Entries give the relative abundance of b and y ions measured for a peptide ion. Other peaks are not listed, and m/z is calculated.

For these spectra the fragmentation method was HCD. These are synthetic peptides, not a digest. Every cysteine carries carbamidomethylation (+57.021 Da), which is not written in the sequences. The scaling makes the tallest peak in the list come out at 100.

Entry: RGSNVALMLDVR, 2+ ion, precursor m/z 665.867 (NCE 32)
274.187 <100> (y2)
1057.546 <62> (b10)
175.119 <11> (y1)
698.394 <4> (b7)
829.435 <3> (b8)
1174.625 <2> (y11)
942.519 <2> (b9)
1156.614 <2> (b11)
633.339 <2> (y5)
585.310 <2> (b6)
514.273 <1> (b5)
817.460 <1> (y7)
349.701 <1> (b7++)
746.423 <1> (y6)
415.221 <1> (b8++)
515.789 <1> (y9++)

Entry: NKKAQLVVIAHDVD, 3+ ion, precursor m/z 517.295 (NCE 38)
485.199 <100> (y4)
556.236 <69> (y5)
768.389 <65> (y7)
134.045 <62> (y1)
669.320 <54> (y6)
683.420 <44> (b6)
441.282 <27> (b8++)
243.145 <25> (b2)
570.336 <24> (b5)
782.488 <21> (b7)
391.748 <19> (b7++)
867.457 <15> (y8)
342.214 <15> (b6++)
442.277 <11> (b4)
497.824 <10> (b9++)

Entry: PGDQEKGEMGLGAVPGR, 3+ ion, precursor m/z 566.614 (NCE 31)
556.320 <100> (y6)
329.193 <43> (y3)
726.426 <24> (y8)
800.891 <21> (y16++)
499.299 <17> (y5)
428.262 <16> (y4)
669.404 <11> (y7)
175.119 <11> (y1)
155.081 <11> (b2)
527.210 <9> (b5)
571.761 <8> (b11++)
515.219 <8> (b10++)
857.466 <8> (y9)
270.108 <8> (b3)
841.369 <8> (b8)
1029.431 <8> (b10)
772.380 <6> (y15++)
398.167 <5> (b4)
655.305 <5> (b6)
165.100 <5> (y3++)
421.188 <5> (b8++)
486.708 <4> (b9++)
635.790 <4> (b13++)
1043.530 <4> (y11)
972.409 <3> (b9)
586.316 <3> (y12++)
712.326 <3> (b7)
214.634 <2> (y4++)

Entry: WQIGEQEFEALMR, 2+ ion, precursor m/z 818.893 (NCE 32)
315.145 <100> (b2)
1322.641 <97> (y11)
1209.557 <78> (y10)
1023.493 <30> (y8)
175.119 <28> (y1)
895.434 <25> (y7)
490.281 <20> (y4)
766.392 <20> (y6)
428.229 <13> (b3)
619.323 <12> (y5)
306.159 <8> (y2)
419.243 <6> (y3)

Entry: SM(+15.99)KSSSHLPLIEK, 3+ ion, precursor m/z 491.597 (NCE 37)
599.376 <100> (y5)
389.239 <41> (y3)
147.113 <37> (y1)
276.155 <36> (y2)
381.166 <30> (b7++)
502.324 <20> (y4)
300.192 <18> (y5++)
235.075 <16> (b2)
761.325 <15> (b7)
712.460 <14> (y6)
437.708 <10> (b8++)
425.263 <10> (y7++)
555.811 <7> (y10++)
542.776 <7> (b10++)
874.409 <6> (b8)
619.859 <6> (y11++)
486.234 <6> (b9++)
624.266 <6> (b6)
468.779 <2> (y8++)
537.234 <2> (b5)
849.519 <2> (y7)
363.170 <2> (b3)
450.202 <2> (b4)
1110.615 <2> (y10)
936.551 <2> (y8)
1084.546 <1> (b10)
356.734 <1> (y6++)

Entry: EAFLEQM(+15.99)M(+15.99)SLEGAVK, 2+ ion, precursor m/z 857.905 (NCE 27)
348.155 <100> (b3)
1254.570 <99> (y11)
1125.528 <77> (y10)
374.240 <60> (y4)
997.469 <57> (y9)
201.087 <47> (b2)
684.331 <46> (y12++)
757.865 <42> (y13++)
850.434 <41> (y8)
503.282 <41> (y5)
147.113 <35> (y1)
246.181 <35> (y2)
703.398 <35> (y7)
563.268 <29> (y10++)
1367.655 <24> (y12)
461.239 <22> (b4)
627.789 <19> (y11++)
590.282 <18> (b5)
616.366 <17> (y6)
317.218 <15> (y3)
865.376 <9> (b7)
718.341 <8> (b6)
1514.723 <5> (y13)
1012.411 <4> (b8)
1341.570 <4> (b11)
1212.527 <4> (b10)
499.238 <4> (y9++)
1469.629 <4> (b13)
1099.443 <4> (b9)
425.721 <2> (y8++)

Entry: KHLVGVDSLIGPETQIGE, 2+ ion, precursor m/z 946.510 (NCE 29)
1062.631 <100> (b10)
787.930 <53> (b15++)
1119.652 <37> (b11)
949.547 <34> (b9)
830.389 <28> (y8)
844.473 <27> (b16++)
723.901 <22> (b14++)
673.377 <19> (b13++)
478.314 <18> (b4)
634.404 <18> (b6)
749.430 <16> (b7)
773.368 <15> (y7)
379.245 <14> (b3)
318.166 <14> (y3)
148.060 <11> (y1)
266.161 <11> (b2)
1345.747 <11> (b13)
205.082 <10> (y2)
446.225 <6> (y4)
1446.795 <6> (b14)
560.330 <5> (b11++)
943.473 <5> (y9)
836.462 <5> (b8)
535.335 <4> (b5)
547.272 <4> (y5)

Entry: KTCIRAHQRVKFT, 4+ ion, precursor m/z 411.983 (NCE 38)
625.849 <100> (b10++)
120.066 <79> (y1)
708.388 <56> (y11++)
628.373 <14> (y10++)
576.314 <13> (b9++)
267.134 <11> (y2)
417.568 <9> (b10+++)
498.264 <7> (b8++)
458.262 <7> (y7++)
506.277 <7> (y12+++)
503.265 <6> (b4)
571.831 <5> (y9++)
650.398 <5> (y5)
778.457 <5> (y6)
689.896 <4> (b11++)
659.366 <4> (b5)
472.594 <4> (y11+++)
395.229 <3> (y3)

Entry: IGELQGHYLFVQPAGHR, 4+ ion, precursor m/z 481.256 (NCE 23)
537.289 <100> (y5)
603.645 <42> (y16+++)
579.801 <42> (b10++)
269.148 <38> (y5++)
629.335 <16> (b11++)
369.199 <14> (y3)
506.267 <11> (b9++)
1158.594 <10> (b10)
693.364 <9> (b12++)
584.637 <9> (y15+++)
665.348 <7> (y6)
440.236 <7> (y4)
171.113 <6> (b2)
541.623 <5> (y14+++)
1011.526 <5> (b9)
898.442 <4> (b8)
300.155 <3> (b3)
333.178 <3> (y6++)
1257.663 <2> (b11)
594.320 <2> (y10++)
691.360 <2> (y12++)
449.725 <2> (b8++)
764.416 <2> (y7)
461.242 <2> (y12+++)
503.928 <2> (y13+++)
456.246 <2> (y8++)
382.712 <2> (y7++)
175.119 <1> (y1)
512.788 <1> (y9++)
368.193 <1> (b7++)
413.239 <1> (b4)
811.931 <1> (y14++)
755.389 <1> (y13++)
312.178 <1> (y2)
911.485 <1> (y8)

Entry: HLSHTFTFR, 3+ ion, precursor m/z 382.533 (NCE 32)
423.235 <100> (y3)
570.303 <98> (y4)
238.124 <53> (b4++)
251.150 <51> (b2)
671.351 <50> (y5)
175.119 <50> (y1)
288.648 <27> (b5++)
338.182 <24> (b3)
322.187 <23> (y2)
475.241 <18> (b4)
404.709 <13> (y6++)
448.225 <10> (y7++)
285.655 <6> (y4++)
362.182 <6> (b6++)
412.706 <6> (b7++)

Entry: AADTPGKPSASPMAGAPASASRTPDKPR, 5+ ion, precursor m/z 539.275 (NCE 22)
428.234 <100> (y12+++)
641.847 <79> (y12++)
570.630 <30> (y17+++)
359.156 <21> (b4)
705.876 <20> (y14++)
143.081 <16> (b2)
557.802 <14> (y10++)
670.319 <13> (b15++)
741.395 <11> (y15++)
258.108 <9> (b3)
593.320 <9> (y11++)
778.738 <7> (y24+++)
494.599 <6> (y15+++)
470.920 <6> (y14+++)
983.479 <5> (b11)
451.913 <4> (y13+++)
599.641 <4> (y18+++)
492.243 <4> (b11++)
514.286 <4> (y9++)
606.290 <3> (b13++)
677.365 <3> (y13++)
538.279 <3> (y16+++)
400.267 <3> (y3)
806.915 <2> (y16++)
540.770 <2> (b12++)
684.681 <2> (y21+++)
478.767 <2> (y8++)
855.441 <2> (y17++)
641.325 <2> (b7)
896.447 <2> (b10)
372.204 <1> (y10+++)
456.209 <1> (b5)
448.727 <1> (b10++)
623.320 <1> (y19+++)
746.387 <1> (y23+++)
754.364 <1> (b17++)
912.433 <1> (b21++)
1026.518 <1> (y21++)
272.172 <1> (y2)